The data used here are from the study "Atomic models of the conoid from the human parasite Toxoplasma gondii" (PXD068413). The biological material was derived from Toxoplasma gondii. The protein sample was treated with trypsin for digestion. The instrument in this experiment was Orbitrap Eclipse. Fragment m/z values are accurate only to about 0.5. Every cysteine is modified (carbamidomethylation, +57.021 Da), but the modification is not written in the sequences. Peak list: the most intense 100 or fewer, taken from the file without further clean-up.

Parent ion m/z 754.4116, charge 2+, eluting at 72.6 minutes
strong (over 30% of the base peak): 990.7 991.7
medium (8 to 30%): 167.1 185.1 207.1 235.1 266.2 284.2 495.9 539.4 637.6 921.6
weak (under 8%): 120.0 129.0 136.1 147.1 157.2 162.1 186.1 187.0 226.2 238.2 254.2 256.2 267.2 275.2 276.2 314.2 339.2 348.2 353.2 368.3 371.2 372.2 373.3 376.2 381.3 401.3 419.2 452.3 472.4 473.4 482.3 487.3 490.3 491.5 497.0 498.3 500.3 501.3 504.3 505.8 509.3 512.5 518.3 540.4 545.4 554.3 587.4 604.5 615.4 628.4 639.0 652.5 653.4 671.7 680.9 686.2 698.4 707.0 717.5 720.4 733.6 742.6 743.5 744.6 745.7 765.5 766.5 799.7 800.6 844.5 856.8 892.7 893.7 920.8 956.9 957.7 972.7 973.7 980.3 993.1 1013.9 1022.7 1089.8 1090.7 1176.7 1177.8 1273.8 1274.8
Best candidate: FSPSVPQLLYTQK (prob. 99%)
Mods: none; Molecular formula: C71H110N16O20; Calculated mass: 1506.8082 Da; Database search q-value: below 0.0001; Neutral mass: 1506.809 Da
Fragment annotation:
136.1  imm Y
147.1  y1
207.1  a2
235.1  b2
275.2  y2
314.2  b3-H2O
376.2  y3
401.3  b4-H2O
419.2  b4
490.3  a5
495.9  y8++
500.3  b5-H2O
501.3  b5-H2O isotope
518.3  b5
539.4  y4
540.4  y4 isotope
615.4  b6
637.6  y11++
652.5  y5
653.4  y5 isotope
765.5  y6
766.5  y6 isotope
893.7  y7
972.7  y8-H2O
990.7  y8
991.7  y8 isotope
1089.8  y9
1090.7  y9 isotope
1176.7  y10
1177.8  y10 isotope
1273.8  y11